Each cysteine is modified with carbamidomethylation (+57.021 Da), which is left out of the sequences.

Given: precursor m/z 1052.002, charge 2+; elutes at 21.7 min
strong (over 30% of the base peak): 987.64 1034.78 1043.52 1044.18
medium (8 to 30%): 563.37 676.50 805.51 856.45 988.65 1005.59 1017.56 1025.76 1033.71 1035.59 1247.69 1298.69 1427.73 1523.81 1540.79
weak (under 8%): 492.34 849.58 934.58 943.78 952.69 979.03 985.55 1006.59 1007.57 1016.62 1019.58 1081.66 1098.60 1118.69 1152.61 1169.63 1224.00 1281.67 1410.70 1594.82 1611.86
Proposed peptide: QAQQERDELAEEIANSSGK
Probability: 99%
Modifications: none | Molecular formula: C84H139N27O36 | Cleavages seen: 9 of 18 | Precursor neutral mass: 2101.989 Da | Residues whose order the peaks leave open: Q1-A2, Q3-D7, N15-K19
Ions assigned:
ion	m/z
y5	492.34
y6	563.37
y7	676.50
y8	805.51
y9	934.58
y10	1005.59
y11	1118.69
y12	1247.69
y17++	952.69
b7	856.45
b8	985.55
b9	1098.60
b10	1169.63
b11	1298.69
b12	1427.73
b13	1540.79
b14	1611.86
b9-NH3	1081.66
b10-NH3	1152.61
b11-NH3	1281.67
b12-NH3	1410.70
b13-NH3	1523.81
b14-NH3	1594.82
y10 13C	1006.59

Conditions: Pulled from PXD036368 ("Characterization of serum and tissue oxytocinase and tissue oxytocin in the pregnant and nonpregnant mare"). The biological material was derived from Equus caballus. Proteolytic enzyme: trypsin. MS/MS acquired on Orbitrap Fusion. Fragment masses are of low resolution, good to about 0.5 m/z.